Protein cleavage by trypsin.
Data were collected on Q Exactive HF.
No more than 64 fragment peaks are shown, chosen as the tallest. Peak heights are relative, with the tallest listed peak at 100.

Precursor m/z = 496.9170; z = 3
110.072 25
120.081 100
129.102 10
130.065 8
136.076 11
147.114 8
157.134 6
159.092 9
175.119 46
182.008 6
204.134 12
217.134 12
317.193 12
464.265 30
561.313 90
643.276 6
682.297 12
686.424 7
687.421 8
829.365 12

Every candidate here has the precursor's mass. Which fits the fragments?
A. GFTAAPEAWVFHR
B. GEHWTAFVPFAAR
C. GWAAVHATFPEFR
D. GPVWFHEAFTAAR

B fits best. Matches among the b and y ions: 1 for A, 6 for B, 1 for C and 2 for D.

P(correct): 99%
Matched peaks: [(110.07, "immonium H"), (120.08, "immonium F"), (159.09, "immonium W"), (175.12, "y1"), (317.19, "y3"), (464.27, "y4"), (561.31, "y5"), (682.30, "b6"), (829.37, "b7")]